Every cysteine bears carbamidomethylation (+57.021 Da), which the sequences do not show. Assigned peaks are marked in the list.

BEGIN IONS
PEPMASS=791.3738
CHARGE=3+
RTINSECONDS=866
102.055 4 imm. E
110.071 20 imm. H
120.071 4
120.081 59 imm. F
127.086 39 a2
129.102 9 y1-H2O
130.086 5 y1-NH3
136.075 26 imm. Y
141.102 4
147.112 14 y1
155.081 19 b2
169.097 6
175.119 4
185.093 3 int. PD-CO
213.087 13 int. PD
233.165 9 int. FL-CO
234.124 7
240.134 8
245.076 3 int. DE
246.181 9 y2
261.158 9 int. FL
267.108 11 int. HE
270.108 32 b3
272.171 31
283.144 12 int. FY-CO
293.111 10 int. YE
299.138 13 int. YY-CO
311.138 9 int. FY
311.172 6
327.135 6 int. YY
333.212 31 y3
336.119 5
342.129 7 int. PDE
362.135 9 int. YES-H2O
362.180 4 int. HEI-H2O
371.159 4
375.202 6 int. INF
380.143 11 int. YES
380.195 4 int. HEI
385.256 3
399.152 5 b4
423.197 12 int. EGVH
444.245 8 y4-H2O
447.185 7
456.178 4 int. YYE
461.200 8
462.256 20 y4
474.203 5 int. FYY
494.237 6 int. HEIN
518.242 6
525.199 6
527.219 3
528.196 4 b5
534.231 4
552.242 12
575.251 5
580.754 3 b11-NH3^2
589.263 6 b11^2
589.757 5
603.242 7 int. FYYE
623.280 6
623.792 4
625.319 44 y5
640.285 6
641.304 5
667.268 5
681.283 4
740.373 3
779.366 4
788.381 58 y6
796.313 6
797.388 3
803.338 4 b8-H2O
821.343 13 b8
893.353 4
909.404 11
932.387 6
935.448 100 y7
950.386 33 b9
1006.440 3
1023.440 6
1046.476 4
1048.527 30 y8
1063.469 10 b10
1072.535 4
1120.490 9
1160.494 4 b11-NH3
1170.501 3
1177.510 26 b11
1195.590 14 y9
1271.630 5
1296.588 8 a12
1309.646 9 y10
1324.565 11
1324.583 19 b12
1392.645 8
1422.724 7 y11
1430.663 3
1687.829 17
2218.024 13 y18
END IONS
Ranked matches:
* GPDEEGVHEINFLFYYESVK - 0.99
PTMs: none
Elemental formula: C110H154N24O35
Theoretical neutral mass: 2371.1008 Da
Bonds covered: 16 of 19
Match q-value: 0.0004

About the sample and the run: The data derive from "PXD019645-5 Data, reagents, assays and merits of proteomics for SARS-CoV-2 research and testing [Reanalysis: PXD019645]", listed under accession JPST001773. Digestion of the proteins employed trypsin. The instrument in this experiment was Orbitrap Fusion Lumos.